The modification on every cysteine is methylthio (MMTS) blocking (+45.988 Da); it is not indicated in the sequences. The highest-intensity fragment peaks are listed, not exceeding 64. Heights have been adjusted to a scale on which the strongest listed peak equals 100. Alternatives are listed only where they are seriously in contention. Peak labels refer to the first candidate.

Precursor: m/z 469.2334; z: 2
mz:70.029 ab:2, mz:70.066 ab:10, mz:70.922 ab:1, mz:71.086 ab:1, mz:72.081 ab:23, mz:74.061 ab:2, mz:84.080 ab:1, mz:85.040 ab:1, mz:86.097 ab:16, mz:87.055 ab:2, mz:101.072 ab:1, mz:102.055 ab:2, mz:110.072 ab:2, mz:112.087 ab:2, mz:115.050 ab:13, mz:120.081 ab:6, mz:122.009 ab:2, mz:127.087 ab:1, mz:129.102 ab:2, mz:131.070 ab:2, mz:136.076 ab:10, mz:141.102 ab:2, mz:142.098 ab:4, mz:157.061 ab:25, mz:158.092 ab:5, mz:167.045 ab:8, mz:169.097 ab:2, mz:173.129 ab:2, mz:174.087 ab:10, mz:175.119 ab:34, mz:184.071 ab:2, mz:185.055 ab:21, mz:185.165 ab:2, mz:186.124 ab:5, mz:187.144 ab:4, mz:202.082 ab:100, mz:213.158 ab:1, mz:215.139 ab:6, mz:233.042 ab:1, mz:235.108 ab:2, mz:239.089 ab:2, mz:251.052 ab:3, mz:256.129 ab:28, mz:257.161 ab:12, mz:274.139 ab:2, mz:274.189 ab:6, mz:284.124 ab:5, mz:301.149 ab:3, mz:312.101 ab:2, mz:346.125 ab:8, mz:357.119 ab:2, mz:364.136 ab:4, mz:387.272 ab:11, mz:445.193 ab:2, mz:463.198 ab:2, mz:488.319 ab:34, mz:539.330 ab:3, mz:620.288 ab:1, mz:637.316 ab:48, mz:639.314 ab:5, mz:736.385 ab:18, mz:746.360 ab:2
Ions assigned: [(175.12, "y1"), (274.19, "y2"), (387.27, "y3"), (488.32, "y4"), (637.32, "y5"), (736.39, "y6"), (202.08, "b2"), (301.15, "b3"), (158.09, "y1-NH3"), (257.16, "y2-NH3"), (620.29, "y5-NH3"), (184.07, "b2-H2O"), (185.06, "b2-NH3"), (284.12, "b3-NH3"), (174.09, "a2"), (185.17, "LV-CO internal"), (187.14, "TL-CO internal"), (213.16, "LV internal"), (215.14, "TL internal"), (233.04, "CT-H2O internal"), (251.05, "CT internal"), (346.13, "CTL-H2O internal"), (364.14, "CTL internal"), (72.08, "imm(V)"), (74.06, "imm(T)"), (86.10, "imm(L/I)"), (87.06, "imm(N)"), (112.09, "imm(R-NH3)")]
Suggested sequence: SNVCTLVR
How sure: 99%
PTMs: only the fixed ones
Precursor mass error: +0.1 ppm
Intensity explained: 71%
Cleavages seen: 6 of 7
Protein match: Neutrophil elastase (ELANE, P08246)
Residues: 184-191
Organism: Homo sapiens
Order not fixed by the main ion series: S1-N2

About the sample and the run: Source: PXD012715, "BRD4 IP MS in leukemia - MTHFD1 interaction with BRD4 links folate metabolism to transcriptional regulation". The sample originates from Homo sapiens. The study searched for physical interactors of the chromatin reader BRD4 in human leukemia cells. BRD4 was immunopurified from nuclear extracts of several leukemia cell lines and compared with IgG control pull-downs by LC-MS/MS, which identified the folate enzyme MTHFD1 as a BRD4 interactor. Experimental condition: material: nuclear extract of leukemia cells; treatment: anti-BRD4 pull-down; extract: BRD4 immunopurification, on-bead digest. Proteins were cut into peptides with trypsin. Mass spectrometer: Q Exactive. Fragmentation method: HCD.